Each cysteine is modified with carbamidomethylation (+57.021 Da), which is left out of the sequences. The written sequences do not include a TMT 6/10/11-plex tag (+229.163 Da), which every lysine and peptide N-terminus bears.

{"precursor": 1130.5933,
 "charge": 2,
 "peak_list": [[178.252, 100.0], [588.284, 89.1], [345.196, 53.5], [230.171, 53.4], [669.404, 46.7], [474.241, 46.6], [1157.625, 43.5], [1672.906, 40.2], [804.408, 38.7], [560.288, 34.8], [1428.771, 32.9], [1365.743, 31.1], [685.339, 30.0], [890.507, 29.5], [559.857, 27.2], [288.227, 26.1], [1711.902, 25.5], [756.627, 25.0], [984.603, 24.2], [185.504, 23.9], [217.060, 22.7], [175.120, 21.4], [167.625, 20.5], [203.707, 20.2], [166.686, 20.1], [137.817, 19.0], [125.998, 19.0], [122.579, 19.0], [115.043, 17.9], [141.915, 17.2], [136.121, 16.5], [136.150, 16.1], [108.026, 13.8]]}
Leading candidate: DENPFASLTATSQPIAAAAR
Estimated confidence: probable, 90%
PTMs: only the fixed ones
Calculated monoisotopic mass: 2259.1698 Da
Explained intensity: 46%
Protein match: Ubiquitin conjugation factor E4 B (UBE4B, O95155)
Location: 218-237
Organism: Homo sapiens
Observed mass: 2259.172 Da
Ions assigned:
- 588.284: b3
- 345.196: b1
- 230.171: tag ion
- 669.404: y7
- 474.241: b2
- 1157.625: y12
- 1672.906: y17
- 560.288: a3
- 1428.771: y15
- 685.339: b4
- 175.120: y1

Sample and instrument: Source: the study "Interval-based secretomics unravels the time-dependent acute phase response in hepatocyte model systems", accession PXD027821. The sample comes from Homo sapiens. Conditions of this sample: material: secretome (cell culture supernatant). The proteins underwent trypsin digestion. The instrument in this experiment was Q Exactive.